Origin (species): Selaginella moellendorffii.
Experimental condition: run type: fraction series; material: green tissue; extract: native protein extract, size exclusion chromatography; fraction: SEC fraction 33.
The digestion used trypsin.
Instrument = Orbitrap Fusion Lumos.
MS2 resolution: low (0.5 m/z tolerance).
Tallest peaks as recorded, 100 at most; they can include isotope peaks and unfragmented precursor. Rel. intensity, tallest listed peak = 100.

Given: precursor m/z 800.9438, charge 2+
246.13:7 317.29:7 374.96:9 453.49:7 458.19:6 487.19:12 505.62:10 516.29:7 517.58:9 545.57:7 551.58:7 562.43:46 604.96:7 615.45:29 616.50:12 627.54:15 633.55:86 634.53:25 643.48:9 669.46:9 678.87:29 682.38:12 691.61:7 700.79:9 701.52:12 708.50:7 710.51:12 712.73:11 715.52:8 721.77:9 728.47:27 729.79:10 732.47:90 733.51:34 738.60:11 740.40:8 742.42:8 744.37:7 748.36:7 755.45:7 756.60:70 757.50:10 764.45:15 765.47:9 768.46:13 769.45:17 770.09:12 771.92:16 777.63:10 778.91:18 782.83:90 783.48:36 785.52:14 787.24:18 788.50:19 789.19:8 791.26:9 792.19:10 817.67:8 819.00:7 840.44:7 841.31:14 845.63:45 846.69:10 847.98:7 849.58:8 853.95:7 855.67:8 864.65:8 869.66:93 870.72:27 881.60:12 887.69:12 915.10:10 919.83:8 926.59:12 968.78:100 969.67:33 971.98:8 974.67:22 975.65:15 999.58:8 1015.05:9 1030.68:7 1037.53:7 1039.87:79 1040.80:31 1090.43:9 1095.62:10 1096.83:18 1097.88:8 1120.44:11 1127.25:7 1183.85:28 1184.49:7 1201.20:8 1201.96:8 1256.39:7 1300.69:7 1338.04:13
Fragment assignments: 317.29 -> y_3 +AQV, 562.43 -> y_6 +GST, 633.55 -> y_7 +A, 732.47 -> y_8 +V, 845.63 -> y_9 +I, 974.67 -> y_10 +E, 627.54 -> b_6, 756.60 -> b_7 +E, 869.66 -> b_8 +I, 968.78 -> b_9 +V, 1039.87 -> b_10 +A, 1096.83 -> b_11 +G, 1183.85 -> b_12 +S, 615.45 -> y_7-H2O, 715.52 -> y_8-NH3, 738.60 -> b_7-H2O, 792.19 -> parent-H2O++, 634.53 -> y_7 isotope, 733.51 -> y_8 isotope, 757.50 -> b_7 isotope, 846.69 -> y_9 isotope, 870.72 -> b_8 isotope, 969.67 -> b_9 isotope, 975.65 -> y_10 isotope, 1040.80 -> b_10 isotope, 1097.88 -> b_11 isotope
Proposed sequence: ITGEILEIVAGSTAQV
Confidence in the match: firm
Other possibilities: nothing close
Calculated monoisotopic mass: 1599.8720 Da
Precursor error: +0.7 ppm
Bonds covered: 8 of 15
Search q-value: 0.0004
Taxon: Selaginella moellendorffii
Measured neutral mass: 1599.873 Da
Order not shown by the fragments: I1-L6, A14-V16